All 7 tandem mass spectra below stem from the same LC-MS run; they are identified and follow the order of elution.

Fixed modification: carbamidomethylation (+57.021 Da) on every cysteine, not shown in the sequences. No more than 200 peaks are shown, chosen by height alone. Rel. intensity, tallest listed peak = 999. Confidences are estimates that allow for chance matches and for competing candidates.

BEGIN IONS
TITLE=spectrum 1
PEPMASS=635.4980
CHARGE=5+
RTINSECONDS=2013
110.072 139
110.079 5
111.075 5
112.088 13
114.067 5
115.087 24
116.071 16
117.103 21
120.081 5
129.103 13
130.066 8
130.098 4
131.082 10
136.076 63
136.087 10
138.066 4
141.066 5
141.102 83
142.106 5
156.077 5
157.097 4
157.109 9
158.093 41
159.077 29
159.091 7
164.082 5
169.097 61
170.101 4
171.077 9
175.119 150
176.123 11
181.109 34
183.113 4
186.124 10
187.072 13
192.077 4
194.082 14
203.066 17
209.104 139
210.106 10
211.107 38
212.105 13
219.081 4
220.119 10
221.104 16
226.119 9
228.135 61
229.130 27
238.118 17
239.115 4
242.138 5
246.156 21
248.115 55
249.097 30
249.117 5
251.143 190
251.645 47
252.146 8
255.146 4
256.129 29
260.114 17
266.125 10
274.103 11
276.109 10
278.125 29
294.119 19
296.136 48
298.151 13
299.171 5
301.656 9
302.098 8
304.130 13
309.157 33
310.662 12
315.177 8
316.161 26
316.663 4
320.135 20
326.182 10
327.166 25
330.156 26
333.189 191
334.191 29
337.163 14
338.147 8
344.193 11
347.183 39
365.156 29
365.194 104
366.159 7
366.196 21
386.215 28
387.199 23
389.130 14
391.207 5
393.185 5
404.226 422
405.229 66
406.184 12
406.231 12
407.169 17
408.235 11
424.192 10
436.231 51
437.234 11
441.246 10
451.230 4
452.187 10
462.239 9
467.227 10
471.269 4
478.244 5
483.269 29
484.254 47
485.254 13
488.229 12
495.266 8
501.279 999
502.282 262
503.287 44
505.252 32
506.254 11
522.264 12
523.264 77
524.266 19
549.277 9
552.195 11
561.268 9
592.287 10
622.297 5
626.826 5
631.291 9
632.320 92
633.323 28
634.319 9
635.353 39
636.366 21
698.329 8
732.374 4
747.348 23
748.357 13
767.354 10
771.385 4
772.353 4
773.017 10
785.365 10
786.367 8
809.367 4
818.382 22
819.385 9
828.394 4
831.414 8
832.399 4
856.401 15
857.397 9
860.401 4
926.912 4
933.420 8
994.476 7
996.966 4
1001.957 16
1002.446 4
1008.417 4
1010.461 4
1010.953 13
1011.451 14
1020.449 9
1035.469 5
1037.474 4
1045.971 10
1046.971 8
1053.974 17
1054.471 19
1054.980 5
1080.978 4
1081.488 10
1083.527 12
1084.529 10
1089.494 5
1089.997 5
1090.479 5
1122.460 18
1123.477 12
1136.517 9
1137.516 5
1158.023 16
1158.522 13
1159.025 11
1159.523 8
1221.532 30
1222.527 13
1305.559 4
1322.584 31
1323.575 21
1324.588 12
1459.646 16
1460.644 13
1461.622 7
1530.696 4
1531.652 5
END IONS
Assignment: VQHASPAGTYAHTVNRNWYSDADMPASAR
Estimated confidence: near certain, 99%
PTMs: none | Calculated monoisotopic mass: 3172.4533 Da | Intensity explained: 78%
Interpreted peaks: imm H (110.072); imm H isotope (111.075); imm R-NH3 (112.088); internal-AS-CO (131.082); imm Y (136.076); internal-AS-H2O (141.066); internal-PA-CO (141.102); internal-PA-CO isotope (142.106); y1-H2O (157.109); y1-NH3 (158.093); internal-AS (159.077); imm W (159.091); internal-PA (169.097); internal-PA isotope (170.101); y1 (175.119); y1 isotope (176.123); internal-HA-CO (181.109); internal-DA (187.072); internal-SD (203.066); internal-HA (209.104); internal-HA isotope (210.106); b2-NH3 (211.107); internal-HT-H2O (221.104); internal-PAG (226.119); b2 (228.135); y2-NH3 (229.130); internal-ASP-H2O (238.118); internal-HT (239.115); y5-H2O 2+ (242.138); y2 (246.156); y5 2+ (251.143); y5 2+ isotope (251.645); y5 2+ 2nd isotope (252.146); internal-ASP (256.129); internal-QH (266.125); internal-SDA (274.103); internal-HAS-H2O (278.125); internal-HAS (296.136); b6-H2O 2+ (301.656); internal-DAD (302.098); b6 2+ (310.662); y3-H2O (315.177); y3-NH3 (316.161); internal-ASPA (327.166); y3 (333.189); y3 isotope (334.191); internal-QHA (337.163); b3-H2O (347.183); b3 (365.194); b3 isotope (366.196); y4-H2O (386.215); y4-NH3 (387.199); internal-SDAD (389.130); y4 (404.226); y4 isotope (405.229); y4 2nd isotope (406.231); a4 (408.235); internal-QHAS (424.192); b4 (436.231); b4 isotope (437.234); internal-TVNR (471.269); y5-H2O (483.269); y5-NH3 (484.254); y5-NH3 isotope (485.254); a5 (495.266); y5 (501.279); y5 isotope (502.282); y5 2nd isotope (503.287); b5-H2O (505.252); b5-H2O isotope (506.254); b5 (523.264); b5 isotope (524.266); internal-PAGTYA (561.268); y6 (632.320); y6 isotope (633.323); y7 (747.348); y7 isotope (748.357); y21 3+ (809.367); y8 (818.382); y8 isotope (819.385); b9-H2O (831.414); b9-NH3 (832.399); y9 (933.420); b10-H2O (994.476); y10 (1020.449); y18-NH3 2+ (1037.474); y18 2+ (1045.971); y19 2+ (1081.488); b11 (1083.527); b11 isotope (1084.529)

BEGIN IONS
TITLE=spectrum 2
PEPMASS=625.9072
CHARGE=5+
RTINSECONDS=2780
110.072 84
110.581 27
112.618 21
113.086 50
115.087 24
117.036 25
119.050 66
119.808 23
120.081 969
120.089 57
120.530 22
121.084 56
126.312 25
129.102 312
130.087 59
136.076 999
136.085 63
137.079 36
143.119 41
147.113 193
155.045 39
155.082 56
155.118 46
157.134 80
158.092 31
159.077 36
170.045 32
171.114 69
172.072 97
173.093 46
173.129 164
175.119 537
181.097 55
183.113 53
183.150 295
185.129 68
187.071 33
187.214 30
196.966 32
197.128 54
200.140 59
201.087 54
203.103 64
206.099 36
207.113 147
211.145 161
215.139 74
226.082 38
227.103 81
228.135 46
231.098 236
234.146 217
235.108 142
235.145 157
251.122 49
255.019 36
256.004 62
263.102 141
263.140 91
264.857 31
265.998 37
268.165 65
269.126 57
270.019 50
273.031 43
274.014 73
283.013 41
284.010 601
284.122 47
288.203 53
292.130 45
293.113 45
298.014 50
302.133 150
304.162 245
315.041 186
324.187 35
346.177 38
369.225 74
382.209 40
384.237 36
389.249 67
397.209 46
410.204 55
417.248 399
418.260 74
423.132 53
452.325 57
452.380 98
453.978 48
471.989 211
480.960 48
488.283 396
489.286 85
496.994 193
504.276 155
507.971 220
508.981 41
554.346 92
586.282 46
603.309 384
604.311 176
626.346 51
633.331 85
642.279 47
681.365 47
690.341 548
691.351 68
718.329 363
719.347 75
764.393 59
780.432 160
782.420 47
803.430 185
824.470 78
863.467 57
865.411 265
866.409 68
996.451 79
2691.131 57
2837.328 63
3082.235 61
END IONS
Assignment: (ac)-IDHGHHESRAYRALTETIMFDDAIER
Estimated confidence: very likely, 90%
PTMs: acetylation on the N-terminus | Calculated monoisotopic mass: 3124.4785 Da | Intensity explained: 37%
Interpreted peaks: imm H (110.072); imm F (120.081); imm F isotope (121.084); imm Y (136.076); imm Y isotope (137.079); y1-NH3 (158.092); y1 (175.119); y2 (304.162); internal-TIM (346.177); y3 (417.248); y4 (488.283); y4 isotope (489.286); y5-NH3 (586.282); y5 (603.309); y5 isotope (604.311); y6 (718.329); y7 (865.411); y7 isotope (866.409); y8 (996.451); y24-H2O (2837.328)

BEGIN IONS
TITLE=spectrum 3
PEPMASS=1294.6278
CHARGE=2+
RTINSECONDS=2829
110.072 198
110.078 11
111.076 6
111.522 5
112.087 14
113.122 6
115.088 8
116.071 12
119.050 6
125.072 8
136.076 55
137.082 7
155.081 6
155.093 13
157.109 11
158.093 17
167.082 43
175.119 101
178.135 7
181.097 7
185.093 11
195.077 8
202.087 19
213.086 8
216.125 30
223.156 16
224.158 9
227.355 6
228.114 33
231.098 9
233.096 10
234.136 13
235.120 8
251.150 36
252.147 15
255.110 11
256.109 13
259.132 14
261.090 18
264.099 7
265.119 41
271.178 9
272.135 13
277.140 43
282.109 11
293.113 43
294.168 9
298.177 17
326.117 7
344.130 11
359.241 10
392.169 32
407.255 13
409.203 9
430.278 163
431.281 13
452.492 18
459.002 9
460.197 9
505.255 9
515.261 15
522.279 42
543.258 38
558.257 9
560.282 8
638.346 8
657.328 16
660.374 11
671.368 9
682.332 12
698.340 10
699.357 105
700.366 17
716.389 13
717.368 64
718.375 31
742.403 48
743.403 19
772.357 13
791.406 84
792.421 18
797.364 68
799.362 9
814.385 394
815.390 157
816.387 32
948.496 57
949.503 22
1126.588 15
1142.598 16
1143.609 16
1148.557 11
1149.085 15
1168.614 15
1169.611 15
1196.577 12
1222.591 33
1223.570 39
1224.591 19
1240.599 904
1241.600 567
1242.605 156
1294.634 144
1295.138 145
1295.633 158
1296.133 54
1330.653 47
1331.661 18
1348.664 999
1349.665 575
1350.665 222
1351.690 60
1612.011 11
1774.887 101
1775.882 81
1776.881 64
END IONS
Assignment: YEIHRDPTLDPSLMEMTEAALR
Estimated confidence: very likely, 90%
PTMs: none | Calculated monoisotopic mass: 2587.2411 Da | Intensity explained: 86%
Interpreted peaks: imm H (110.072); imm H isotope (111.076); imm R-NH3 (112.087); imm Y (136.076); y1-H2O (157.109); y1-NH3 (158.093); internal-PS-H2O (167.082); y1 (175.119); internal-PS (185.093); internal-DP (213.086); internal-IH-CO (223.156); internal-TE (231.098); internal-MT (233.096); internal-IH (251.150); internal-ME (261.090); a2 (265.119); y2-NH3 (271.178); internal-RD (272.135); b2 (293.113); internal-HR (294.168); internal-PSL (298.177); y3 (359.241); internal-IHR (407.255); y4 (430.278); y4 isotope (431.281); a4 (515.261); internal-IHRD (522.279); b4 (543.258); internal-PSLME (558.257); y6 (660.374); a5 (671.368); b5-NH3 (682.332); b5 (699.357); b5 isotope (700.366); y7 (791.406); b6-NH3 (797.364); b6 (814.385); b6 isotope (815.390); b6 2nd isotope (816.387); b10-H2O (1222.591); b10-NH3 (1223.570); b10 (1240.599); b10 isotope (1241.600); b10 2nd isotope (1242.605); parent 2+ (1294.634); parent 2+ isotope (1295.138); parent 2+ 2nd isotope (1295.633); parent 2+ 3rd isotope (1296.133); y12-H2O (1330.653); y12-H2O isotope (1331.661); y12 (1348.664); y12 isotope (1349.665); y12 2nd isotope (1350.665); y16 (1774.887); y16 isotope (1775.882); y16 2nd isotope (1776.881)

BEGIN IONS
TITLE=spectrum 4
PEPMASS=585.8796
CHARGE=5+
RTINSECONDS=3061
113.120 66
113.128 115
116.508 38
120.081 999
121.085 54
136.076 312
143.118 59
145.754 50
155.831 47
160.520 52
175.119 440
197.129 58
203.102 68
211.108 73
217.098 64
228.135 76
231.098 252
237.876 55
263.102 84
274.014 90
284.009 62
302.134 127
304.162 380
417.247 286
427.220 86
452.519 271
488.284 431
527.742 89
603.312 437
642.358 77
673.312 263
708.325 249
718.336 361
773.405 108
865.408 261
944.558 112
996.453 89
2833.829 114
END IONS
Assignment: IDHGHHEGVAYQALTEAVMFDDAIER picked at isotope +1
Estimated confidence: very likely, 90%
PTMs: none | Calculated monoisotopic mass: 2923.3559 Da | Intensity explained: 73%
Interpreted peaks: imm F (120.081); imm F isotope (121.085); imm Y (136.076); y1 (175.119); internal-TE-CO (203.102); b2-H2O (211.108); internal-GVA (228.135); internal-TE (231.098); internal-FD (263.102); internal-TEA (302.134); y2 (304.162); y3 (417.247); y4 (488.284); y5 (603.312); b13 2+ (708.325); y6 (718.336); y7 (865.408); y8 (996.453)

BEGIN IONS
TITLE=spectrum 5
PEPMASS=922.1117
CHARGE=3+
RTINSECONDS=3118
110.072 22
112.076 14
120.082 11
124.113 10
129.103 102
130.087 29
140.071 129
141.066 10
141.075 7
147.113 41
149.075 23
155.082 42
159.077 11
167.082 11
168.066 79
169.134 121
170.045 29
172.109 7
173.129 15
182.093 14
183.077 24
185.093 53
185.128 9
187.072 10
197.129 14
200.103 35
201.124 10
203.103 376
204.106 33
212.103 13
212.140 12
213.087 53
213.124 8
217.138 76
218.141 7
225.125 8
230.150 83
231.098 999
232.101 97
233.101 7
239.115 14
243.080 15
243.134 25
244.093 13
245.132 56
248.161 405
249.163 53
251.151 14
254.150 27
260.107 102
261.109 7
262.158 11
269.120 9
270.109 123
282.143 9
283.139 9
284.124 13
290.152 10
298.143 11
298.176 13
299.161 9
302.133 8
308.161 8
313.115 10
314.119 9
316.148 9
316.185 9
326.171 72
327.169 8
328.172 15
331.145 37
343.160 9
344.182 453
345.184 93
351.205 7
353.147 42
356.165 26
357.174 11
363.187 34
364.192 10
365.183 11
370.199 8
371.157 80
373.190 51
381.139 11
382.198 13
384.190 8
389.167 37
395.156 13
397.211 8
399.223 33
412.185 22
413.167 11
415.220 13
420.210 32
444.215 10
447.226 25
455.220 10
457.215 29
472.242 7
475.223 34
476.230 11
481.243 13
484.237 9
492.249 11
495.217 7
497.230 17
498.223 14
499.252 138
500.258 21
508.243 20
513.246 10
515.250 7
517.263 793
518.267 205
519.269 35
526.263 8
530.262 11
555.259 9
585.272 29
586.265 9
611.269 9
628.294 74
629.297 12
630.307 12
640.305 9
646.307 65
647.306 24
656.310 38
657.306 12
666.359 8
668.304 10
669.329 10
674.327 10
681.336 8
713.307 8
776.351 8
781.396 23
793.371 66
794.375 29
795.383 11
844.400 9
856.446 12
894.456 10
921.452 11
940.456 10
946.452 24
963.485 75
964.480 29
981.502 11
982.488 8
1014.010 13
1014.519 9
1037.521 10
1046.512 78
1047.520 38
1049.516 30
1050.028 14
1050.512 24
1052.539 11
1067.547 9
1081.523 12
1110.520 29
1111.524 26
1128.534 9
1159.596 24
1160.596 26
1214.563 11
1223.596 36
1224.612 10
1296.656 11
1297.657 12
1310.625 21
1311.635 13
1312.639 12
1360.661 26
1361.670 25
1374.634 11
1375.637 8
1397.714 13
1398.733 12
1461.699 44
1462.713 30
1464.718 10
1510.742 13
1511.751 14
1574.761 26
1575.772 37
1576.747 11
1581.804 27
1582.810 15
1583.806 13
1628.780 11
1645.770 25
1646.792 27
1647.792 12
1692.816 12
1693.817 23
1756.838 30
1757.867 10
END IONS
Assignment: TELMQASLDQSVTHLM(ox)GLFEPGDTK
Estimated confidence: near certain, 99%
PTMs: oxidation on M16 | Calculated monoisotopic mass: 2763.3095 Da | Intensity explained: 76%
Interpreted peaks: imm H (110.072); imm F (120.082); y1-H2O (129.103); y1-NH3 (130.087); internal-AS-H2O (141.066); y1 (147.113); internal-PG (155.082); internal-AS (159.077); internal-QA-CO (172.109); internal-SL-CO (173.129); internal-QA (200.103); internal-SL (201.124); a2 (203.103); a2 isotope (204.106); b2-H2O (213.087); internal-LM-CO (217.138); internal-LM-CO isotope (218.141); internal-EL-H2O (225.125); y2-H2O (230.150); b2 (231.098); b2 isotope (232.101); internal-TH (239.115); internal-EL (243.134); internal-DQ (244.093); internal-LM (245.132); y2 (248.161); y2 isotope (249.163); internal-HL (251.151); internal-MQ (260.107); internal-MQ isotope (261.109); internal-PGD (270.109); internal-EPG (284.124); internal-SLD-H2O (298.143); internal-SLD (316.148); a3 (316.185); b3-H2O (326.171); internal-MQA (331.145); b3 (344.182); b3 isotope (345.184); y3 (363.187); y3 isotope (364.192); internal-PGDT (371.157); internal-LMQ (373.190); y4 (420.210); a4 (447.226); b4-H2O (457.215); b4 (475.223); b4 isotope (476.230); y5-H2O (499.252); y5-H2O isotope (500.258); y5 (517.263); y5 isotope (518.267); y5 2nd isotope (519.269); b5-H2O (585.272); y6-H2O (628.294); y6-H2O isotope (629.297); y6 (646.307); y6 isotope (647.306); b6-H2O (656.310); b6 (674.327); y7-NH3 (776.351); y7 (793.371); y7 isotope (794.375); y7 2nd isotope (795.383); y9-NH3 (946.452); y9 (963.485); y9 isotope (964.480); y10-CH4SO (1046.512); y10-CH4SO isotope (1047.520); y20 2+ (1081.523); y10 (1110.520); y10 isotope (1111.524); y11-CH4SO (1159.596); y11-CH4SO isotope (1160.596); y11 (1223.596); y12-CH4SO (1296.656); y12-CH4SO isotope (1297.657); y12 (1360.661); y12 isotope (1361.670); y13-CH4SO (1397.714); y13 (1461.699); y13 isotope (1462.713); y15-CH4SO (1583.806); y16-H2O (1757.867)

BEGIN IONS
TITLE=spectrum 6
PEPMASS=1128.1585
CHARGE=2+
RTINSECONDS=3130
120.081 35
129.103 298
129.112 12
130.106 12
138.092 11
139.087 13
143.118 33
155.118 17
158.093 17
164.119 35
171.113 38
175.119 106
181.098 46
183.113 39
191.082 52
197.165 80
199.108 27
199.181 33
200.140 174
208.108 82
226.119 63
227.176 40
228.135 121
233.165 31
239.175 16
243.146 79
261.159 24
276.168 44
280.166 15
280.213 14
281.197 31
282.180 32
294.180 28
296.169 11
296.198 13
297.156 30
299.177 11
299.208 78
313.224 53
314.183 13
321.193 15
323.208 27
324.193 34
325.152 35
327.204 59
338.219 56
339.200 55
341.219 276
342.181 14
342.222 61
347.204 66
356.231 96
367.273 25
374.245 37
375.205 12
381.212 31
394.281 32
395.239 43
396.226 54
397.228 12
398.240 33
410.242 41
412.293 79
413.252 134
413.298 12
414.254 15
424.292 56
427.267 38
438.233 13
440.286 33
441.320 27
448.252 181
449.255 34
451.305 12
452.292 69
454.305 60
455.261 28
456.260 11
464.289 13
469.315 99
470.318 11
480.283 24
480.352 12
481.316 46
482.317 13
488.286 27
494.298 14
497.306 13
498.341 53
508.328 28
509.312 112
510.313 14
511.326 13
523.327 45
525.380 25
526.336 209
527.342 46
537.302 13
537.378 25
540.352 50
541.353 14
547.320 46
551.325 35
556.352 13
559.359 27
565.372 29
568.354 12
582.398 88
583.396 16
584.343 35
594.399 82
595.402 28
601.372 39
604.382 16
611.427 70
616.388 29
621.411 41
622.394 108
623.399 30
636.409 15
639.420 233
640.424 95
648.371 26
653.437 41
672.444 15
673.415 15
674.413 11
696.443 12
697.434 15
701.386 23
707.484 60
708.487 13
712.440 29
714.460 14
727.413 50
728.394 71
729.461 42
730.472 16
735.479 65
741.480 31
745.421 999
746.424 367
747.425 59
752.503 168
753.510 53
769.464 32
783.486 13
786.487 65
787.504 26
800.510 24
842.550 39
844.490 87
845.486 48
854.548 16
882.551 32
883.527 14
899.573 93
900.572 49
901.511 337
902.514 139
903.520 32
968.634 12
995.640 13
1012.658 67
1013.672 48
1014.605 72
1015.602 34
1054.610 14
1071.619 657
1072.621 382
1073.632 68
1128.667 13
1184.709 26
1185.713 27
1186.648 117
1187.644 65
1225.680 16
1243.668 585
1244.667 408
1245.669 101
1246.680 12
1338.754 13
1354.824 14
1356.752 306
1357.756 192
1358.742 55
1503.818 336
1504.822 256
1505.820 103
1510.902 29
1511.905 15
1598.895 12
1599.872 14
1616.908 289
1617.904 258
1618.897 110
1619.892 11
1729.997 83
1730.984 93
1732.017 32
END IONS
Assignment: VAKNLILFLGDGLGVPTVTATR
Estimated confidence: near certain, 99%
PTMs: none | Calculated monoisotopic mass: 2254.3049 Da | Intensity explained: 77%
Interpreted peaks: imm F (120.081); a2 (143.118); y1-NH3 (158.093); b2 (171.113); y1 (175.119); internal-PT-H2O (181.098); internal-PT (199.108); internal-LI-CO (199.181); internal-AK (200.140); internal-LI (227.176); internal-NL (228.135); internal-LF-CO (233.165); internal-KN (243.146); internal-LF (261.159); y2 (276.168); b3-H2O (281.197); b3-NH3 (282.180); b3 (299.208); internal-AKN (314.183); internal-GLGV (327.204); internal-NLI (341.219); internal-NLI isotope (342.222); y3 (347.204); internal-KNL (356.231); internal-ILF (374.245); b4-H2O (395.239); b4-NH3 (396.226); b4-NH3 isotope (397.228); b4 (413.252); b4 isotope (414.254); internal-AKNL (427.267); y4 (448.252); y4 isotope (449.255); internal-NLIL (454.305); internal-KNLI (469.315); internal-KNLI isotope (470.318); a5 (498.341); b5-H2O (508.328); b5-NH3 (509.312); b5-NH3 isotope (510.313); b5 (526.336); b5 isotope (527.342); y5 (547.320); b11-NH3 2+ (584.343); a6 (611.427); b6-H2O (621.411); b6-NH3 (622.394); b6-NH3 isotope (623.399); b6 (639.420); b6 isotope (640.424); y6 (648.371); y7-H2O (727.413); y7-NH3 (728.394); b7-NH3 (735.479); y7 (745.421); y7 isotope (746.424); y7 2nd isotope (747.425); b7 (752.503); b7 isotope (753.510); y8 (844.490); y8 isotope (845.486); b8-NH3 (882.551); b8 (899.573); b8 isotope (900.572); y9 (901.511); y9 isotope (902.514); y9 2nd isotope (903.520); b9-NH3 (995.640); b9 (1012.658); y10 (1014.605); y10 isotope (1015.602); y11 (1071.619); y11 isotope (1072.621); y11 2nd isotope (1073.632); b11 (1184.709); b11 isotope (1185.713); y12 (1186.648); y12 isotope (1187.644); y13 (1243.668); y13 isotope (1244.667); y13 2nd isotope (1245.669); y13 3rd isotope (1246.680); b13 (1354.824); y14 (1356.752); y14 isotope (1357.756); y15 (1503.818); y15 isotope (1504.822); y15 2nd isotope (1505.820); b15 (1510.902); b15 isotope (1511.905); y16-H2O (1598.895); y16-NH3 (1599.872); y16 (1616.908); y16 isotope (1617.904); y16 2nd isotope (1618.897); y16 3rd isotope (1619.892); y17 (1729.997)

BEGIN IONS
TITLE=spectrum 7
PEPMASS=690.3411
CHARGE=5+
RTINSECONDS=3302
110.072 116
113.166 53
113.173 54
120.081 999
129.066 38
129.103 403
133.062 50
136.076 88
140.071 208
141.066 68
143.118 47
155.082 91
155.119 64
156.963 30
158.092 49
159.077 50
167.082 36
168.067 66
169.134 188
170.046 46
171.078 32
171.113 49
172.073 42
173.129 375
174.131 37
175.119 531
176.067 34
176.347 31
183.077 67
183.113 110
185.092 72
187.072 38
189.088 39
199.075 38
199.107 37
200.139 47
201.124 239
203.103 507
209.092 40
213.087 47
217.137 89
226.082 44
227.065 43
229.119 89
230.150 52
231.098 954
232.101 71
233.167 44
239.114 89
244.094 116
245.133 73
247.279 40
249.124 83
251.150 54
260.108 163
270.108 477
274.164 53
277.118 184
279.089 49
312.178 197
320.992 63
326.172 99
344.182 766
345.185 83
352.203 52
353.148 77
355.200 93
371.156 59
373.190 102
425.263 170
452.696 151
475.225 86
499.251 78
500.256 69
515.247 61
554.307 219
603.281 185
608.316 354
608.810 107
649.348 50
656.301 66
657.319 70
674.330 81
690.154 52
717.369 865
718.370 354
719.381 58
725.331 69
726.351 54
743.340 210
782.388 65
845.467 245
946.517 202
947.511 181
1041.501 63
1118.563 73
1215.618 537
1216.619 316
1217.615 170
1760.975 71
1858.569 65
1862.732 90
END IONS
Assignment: TELMQASLDQSVTHLMGLFEPGDTKYEIHR picked at isotope +1
Estimated confidence: very likely, 90%
PTMs: none | Calculated monoisotopic mass: 3445.6646 Da | Intensity explained: 77%
Interpreted peaks: imm H (110.072); imm F (120.081); imm Y (136.076); internal-AS-H2O (141.066); internal-GL-CO (143.118); internal-PG (155.082); y1-NH3 (158.092); internal-AS (159.077); internal-GL (171.113); internal-SL-CO (173.129); internal-SL-CO isotope (174.131); y1 (175.119); internal-SL-H2O (183.113); internal-SL (201.124); a2 (203.103); b2-H2O (213.087); internal-LM-CO (217.137); internal-LD (229.119); internal-TK (230.150); b2 (231.098); b2 isotope (232.101); internal-TH (239.114); internal-DQ (244.094); internal-LM (245.133); internal-FE-CO (249.124); internal-HL (251.150); internal-MQ (260.108); internal-PGD (270.108); internal-FE (277.118); y2 (312.178); b3-H2O (326.172); b3 (344.182); b3 isotope (345.185); internal-PGDT (371.156); internal-LMQ (373.190); y3 (425.263); b4 (475.225); internal-PGDTK (499.251); internal-PGDTK isotope (500.256); y4 (554.307); b5 (603.281); y10 2+ (608.316); b6-H2O (656.301); b6 (674.330); y5 (717.369); y5 isotope (718.370); b7-H2O (743.340); y6 (845.467); y7 (946.517); y9 (1118.563); y10 (1215.618); y10 isotope (1216.619); y10 2nd isotope (1217.615)

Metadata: Species of origin: Homo sapiens. Peptides were generated by digestion with trypsin. For these spectra the fragmentation method was HCD.